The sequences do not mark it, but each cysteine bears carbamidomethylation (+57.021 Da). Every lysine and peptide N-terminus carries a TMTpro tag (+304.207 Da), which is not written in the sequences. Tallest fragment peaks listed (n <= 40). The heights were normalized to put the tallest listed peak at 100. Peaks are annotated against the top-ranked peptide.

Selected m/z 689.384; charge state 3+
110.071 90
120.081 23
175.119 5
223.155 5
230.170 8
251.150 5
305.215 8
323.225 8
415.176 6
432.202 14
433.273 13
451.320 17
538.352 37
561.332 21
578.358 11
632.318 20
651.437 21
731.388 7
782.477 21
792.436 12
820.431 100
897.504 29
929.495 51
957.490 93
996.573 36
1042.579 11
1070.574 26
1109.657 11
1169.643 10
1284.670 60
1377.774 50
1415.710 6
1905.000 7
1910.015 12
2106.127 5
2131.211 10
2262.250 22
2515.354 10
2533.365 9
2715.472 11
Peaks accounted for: 110.071 imm(H), 223.155 int. HI-CO, 251.150 int. HI, 305.215 cleaved tag, 433.273 b1, 451.320 y1, 538.352 y2, 561.332 b2, 651.437 y3, 782.477 y4, 792.436 a4, 820.431 b4, 897.504 y5, 929.495 a5, 957.490 b5, 996.573 y6, 1042.579 a6, 1070.574 b6, 1109.657 y7, 1169.643 b7, 1284.670 b8, 1415.710 b9
Match: QQQMHIVDMLSK - 0.99
Mods: only the fixed ones | Chemical formula: C77[13C]14H154N20[15N]4O25S2 | Theoretical neutral mass: 2065.1309 Da | Backbone bonds with an ion: 10 of 11 | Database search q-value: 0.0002 | Measured neutral mass: 2065.130 Da | Order taken from the database: Q3-M4

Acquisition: The sample under study is from Rattus norvegicus. Conditions of this sample: material: hippocampus; time: young adult (8 weeks old at start); tmt mix: ethanol gavage and water gavage rats; fraction: 10. Proteins were subjected to digestion with trypsin. Which instrument? Q Exactive HF.